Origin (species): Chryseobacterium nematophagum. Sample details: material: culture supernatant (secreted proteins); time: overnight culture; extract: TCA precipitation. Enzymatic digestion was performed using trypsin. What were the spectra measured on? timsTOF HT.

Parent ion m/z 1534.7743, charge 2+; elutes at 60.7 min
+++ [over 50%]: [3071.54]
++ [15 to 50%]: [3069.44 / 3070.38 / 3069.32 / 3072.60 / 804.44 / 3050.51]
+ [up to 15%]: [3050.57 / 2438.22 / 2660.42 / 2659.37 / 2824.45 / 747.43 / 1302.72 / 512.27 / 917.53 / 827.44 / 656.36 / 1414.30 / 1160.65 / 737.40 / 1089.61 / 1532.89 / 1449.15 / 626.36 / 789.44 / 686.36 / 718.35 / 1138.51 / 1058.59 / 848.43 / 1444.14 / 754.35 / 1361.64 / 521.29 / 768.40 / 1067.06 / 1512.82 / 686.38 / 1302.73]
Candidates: {"MNYPVIEYQTNGANVAAAATAIGGDLLTTK via the M+1 peak": "65%", "MNYPVIEYQTN[Deamidated]GANVAAAATAIGGDLLTTK": "15%"}
Measured neutral mass: 3067.534 Da (M+1 peak)
Explained peaks (best match): 718.35 [b(6)], 747.43 [y(7)], 804.44 [y(8)], 917.53 [y(9)], 1089.61 [y(11)], 1138.51 [b(9)], 1160.65 [y(12)], 1302.73 [y(14)], 2659.37 [y(27)]